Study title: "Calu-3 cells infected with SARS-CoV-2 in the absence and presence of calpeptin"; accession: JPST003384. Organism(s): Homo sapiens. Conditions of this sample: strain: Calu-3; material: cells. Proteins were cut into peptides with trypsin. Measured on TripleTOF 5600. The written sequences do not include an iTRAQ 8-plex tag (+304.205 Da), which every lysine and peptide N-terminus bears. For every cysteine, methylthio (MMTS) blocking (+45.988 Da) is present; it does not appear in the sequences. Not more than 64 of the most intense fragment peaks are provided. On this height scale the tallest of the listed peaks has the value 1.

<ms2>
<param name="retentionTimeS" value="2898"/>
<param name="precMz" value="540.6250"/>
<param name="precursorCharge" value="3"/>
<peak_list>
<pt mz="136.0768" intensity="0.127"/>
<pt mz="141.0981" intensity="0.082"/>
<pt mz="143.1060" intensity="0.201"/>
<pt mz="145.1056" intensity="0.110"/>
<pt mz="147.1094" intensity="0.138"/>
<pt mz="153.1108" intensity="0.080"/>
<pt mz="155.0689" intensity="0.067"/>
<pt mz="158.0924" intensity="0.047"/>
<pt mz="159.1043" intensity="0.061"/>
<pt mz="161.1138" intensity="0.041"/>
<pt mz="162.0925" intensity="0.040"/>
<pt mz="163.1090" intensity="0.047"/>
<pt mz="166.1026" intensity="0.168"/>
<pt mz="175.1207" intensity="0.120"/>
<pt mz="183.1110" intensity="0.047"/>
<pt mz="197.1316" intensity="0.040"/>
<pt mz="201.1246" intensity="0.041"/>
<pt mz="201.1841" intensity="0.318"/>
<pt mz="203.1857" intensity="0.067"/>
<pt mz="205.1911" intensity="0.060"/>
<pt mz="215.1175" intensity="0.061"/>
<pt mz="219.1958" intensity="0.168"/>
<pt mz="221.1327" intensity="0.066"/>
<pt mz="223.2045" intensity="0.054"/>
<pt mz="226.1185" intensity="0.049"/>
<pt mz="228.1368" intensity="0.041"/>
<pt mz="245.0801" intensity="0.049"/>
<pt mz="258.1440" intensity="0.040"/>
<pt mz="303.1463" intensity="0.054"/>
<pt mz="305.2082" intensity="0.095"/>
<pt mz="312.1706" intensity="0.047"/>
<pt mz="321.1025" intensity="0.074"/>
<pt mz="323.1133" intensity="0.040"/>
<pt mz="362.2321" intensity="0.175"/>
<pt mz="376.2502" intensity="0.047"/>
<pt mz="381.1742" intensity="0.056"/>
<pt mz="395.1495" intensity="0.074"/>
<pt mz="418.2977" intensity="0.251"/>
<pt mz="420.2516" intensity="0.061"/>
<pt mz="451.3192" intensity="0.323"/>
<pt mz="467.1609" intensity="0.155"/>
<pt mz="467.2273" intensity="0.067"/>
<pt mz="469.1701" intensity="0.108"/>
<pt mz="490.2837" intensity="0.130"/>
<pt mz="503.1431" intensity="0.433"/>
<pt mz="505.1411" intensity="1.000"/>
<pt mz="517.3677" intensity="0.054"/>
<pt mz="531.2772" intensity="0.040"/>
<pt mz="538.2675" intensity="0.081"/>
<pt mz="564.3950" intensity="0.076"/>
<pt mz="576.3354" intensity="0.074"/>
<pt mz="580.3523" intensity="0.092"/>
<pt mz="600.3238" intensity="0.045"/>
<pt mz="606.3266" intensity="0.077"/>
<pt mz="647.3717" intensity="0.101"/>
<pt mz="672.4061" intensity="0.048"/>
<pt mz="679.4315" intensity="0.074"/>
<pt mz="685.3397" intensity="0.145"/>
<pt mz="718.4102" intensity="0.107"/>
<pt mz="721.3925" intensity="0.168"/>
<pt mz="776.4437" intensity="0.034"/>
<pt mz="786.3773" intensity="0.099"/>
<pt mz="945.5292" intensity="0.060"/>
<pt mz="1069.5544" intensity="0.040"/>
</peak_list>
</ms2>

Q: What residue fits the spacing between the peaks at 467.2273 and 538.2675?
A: Spacing 71.0402 -> alanine (A), residue mass 71.0371.

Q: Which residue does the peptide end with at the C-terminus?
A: Arginine, written R.

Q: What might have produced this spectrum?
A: LTSDLTFAYER, 99%

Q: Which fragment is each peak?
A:
418.2977: b1
721.3925: b4
685.3397: y5
136.0768: imm. Y
175.1207: y1
786.3773: y6
538.2675: y4
467.2273: y3
158.0924: y1-NH3